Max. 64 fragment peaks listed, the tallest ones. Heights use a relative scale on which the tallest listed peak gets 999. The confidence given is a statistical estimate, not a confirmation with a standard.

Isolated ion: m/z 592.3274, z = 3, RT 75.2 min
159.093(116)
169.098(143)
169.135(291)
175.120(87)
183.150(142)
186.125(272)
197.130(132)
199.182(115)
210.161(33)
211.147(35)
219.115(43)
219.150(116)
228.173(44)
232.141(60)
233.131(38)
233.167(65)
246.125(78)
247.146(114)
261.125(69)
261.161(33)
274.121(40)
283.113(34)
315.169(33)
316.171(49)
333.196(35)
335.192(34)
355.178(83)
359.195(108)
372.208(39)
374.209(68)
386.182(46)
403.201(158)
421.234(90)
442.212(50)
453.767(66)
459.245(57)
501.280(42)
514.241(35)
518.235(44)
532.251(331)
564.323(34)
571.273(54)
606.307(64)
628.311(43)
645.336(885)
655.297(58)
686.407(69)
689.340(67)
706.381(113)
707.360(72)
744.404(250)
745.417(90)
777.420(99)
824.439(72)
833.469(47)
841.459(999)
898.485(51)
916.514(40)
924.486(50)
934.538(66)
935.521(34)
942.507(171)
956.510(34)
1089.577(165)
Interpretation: KVSWK[+57.0215]FTPVLENNR 45% / K[+57.0215]VSWKFTPVLENNR 30% / [+57.0215]-KVSWKFTPVLENNR 15%
Precursor neutral mass: 1773.960 Da
Peak labels for the first candidate:
159.093: imm(W)
169.135: internal PV-CO
175.120: y1
197.130: internal PV
210.161: b2-H2O
211.147: b2-NH3
228.173: b2
246.125: internal SW-CO
274.121: internal SW
333.196: internal K[+57.0215]F
335.192: b5-NH3²⁺
372.208: internal WK[+57.0215]
386.182: y3-NH3
421.234: y7²⁺
459.245: b7-NH3²⁺
501.280: b4
514.241: y4-H2O
532.251: y4
606.307: internal SWK[+57.0215]F
628.311: y5-NH3
645.336: y5
686.407: b5
744.404: y6
824.439: y7-NH3
833.469: b6
841.459: y7
916.514: b7-H2O
924.486: y8-H2O
942.507: y8
1089.577: y9

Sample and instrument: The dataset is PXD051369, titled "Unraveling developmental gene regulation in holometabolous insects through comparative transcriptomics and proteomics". The specimen is from Bombyx mori. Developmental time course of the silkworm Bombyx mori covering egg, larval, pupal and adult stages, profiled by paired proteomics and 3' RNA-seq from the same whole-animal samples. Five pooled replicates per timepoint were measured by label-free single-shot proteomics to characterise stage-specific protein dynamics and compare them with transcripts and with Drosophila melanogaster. The sample: material: whole animal; time: egg, freshly laid (white); stage: egg. Proteins were digested with trypsin. Which instrument and fragmentation? Orbitrap Exploris 480 and HCD.